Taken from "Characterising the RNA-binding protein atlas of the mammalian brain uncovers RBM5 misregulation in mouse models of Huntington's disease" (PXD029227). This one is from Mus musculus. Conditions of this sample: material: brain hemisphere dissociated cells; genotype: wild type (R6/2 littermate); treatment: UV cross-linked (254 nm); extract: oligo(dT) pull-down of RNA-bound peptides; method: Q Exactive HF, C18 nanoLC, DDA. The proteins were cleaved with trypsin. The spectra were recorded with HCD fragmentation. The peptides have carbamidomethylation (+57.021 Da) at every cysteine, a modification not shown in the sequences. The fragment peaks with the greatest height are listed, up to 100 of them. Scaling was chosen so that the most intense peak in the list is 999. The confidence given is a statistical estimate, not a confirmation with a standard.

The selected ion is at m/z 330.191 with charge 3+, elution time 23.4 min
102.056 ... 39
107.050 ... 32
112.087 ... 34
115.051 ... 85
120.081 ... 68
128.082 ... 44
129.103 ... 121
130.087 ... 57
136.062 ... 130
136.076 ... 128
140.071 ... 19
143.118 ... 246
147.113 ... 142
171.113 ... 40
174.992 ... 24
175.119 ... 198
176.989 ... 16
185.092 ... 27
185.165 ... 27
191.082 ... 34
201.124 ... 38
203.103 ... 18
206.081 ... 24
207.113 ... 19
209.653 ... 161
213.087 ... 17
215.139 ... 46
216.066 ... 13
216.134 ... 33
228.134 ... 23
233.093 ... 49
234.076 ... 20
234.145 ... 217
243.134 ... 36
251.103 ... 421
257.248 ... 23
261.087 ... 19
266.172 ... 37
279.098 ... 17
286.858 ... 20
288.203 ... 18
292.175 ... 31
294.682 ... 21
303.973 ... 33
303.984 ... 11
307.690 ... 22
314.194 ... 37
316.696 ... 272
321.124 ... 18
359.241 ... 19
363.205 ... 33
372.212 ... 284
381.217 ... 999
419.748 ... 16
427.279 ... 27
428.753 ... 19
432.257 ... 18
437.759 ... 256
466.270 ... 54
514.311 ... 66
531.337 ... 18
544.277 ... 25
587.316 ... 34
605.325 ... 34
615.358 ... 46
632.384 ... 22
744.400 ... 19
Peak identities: 175.119: y1 +R | 531.337: y4 +SLR | 266.172: y4^2 | 632.384: y5 +T | 316.696: y5^2 | 381.217: y6^2 +E | 437.759: y7^2 +L | 292.175: y7^3 | 466.270: y8^2 +G | 115.051: b2 +GG | 228.134: b3 +L | 314.194: y2-17 | 427.279: y3-17 | 514.311: y4-17 | 615.358: y5-17 | 307.690: y5-18^2 | 744.400: y6-17 | 372.212: y6-18^2 | 428.753: y7-18^2 | 143.118: internal GL-28 | 171.113: internal GL | 201.124: internal SL | 215.139: internal LE-28 | 243.134: internal LE | 102.056: immonium E | 112.087: immonium R-17
Match: GGLETSLRR
How sure: 99%
Mods: none | Calculated mass: 987.5461 Da | Cleavages seen: 6 of 8 | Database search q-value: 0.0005 | Observed mass: 987.551 Da